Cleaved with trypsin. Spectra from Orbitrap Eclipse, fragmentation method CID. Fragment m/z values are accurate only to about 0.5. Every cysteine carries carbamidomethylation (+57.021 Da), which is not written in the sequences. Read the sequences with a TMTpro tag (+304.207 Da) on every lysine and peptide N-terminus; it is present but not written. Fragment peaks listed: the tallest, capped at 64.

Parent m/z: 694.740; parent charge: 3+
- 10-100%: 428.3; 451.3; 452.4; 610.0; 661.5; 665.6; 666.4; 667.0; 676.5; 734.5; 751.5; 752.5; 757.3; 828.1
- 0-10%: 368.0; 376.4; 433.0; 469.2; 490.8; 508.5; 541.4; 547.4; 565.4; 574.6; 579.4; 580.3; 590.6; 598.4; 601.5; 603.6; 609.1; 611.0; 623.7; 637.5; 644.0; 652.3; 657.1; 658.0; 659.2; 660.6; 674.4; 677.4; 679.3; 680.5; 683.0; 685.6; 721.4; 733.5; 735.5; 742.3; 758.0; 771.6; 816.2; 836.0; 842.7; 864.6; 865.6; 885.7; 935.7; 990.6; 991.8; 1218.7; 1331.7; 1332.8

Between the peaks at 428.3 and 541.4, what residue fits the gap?
Difference 113.1, in line with leucine or isoleucine (L/I) (residue mass 113.1).

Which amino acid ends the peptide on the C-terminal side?
R = arginine.

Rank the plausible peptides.
WVDGGLTNALPILPVGR - confident, 99%

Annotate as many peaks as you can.
  376.4 y7(2+)
  428.3 y4
  433.0 y8(2+)
  541.4 y5
  610.0 b9(2+)
  666.4 b10(2+)
  733.5 y7-H2O
  734.5 y7-NH3 or a4
  751.5 y7
  752.5 y7 iso1
  771.6 b12(2+)
  828.1 b13(2+)
  864.6 y8
  865.6 y8 iso1
  935.7 y9
  1218.7 b9
  1331.7 b10
  1332.8 b10 iso1

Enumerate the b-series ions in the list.
b9, b10, b12 and b13.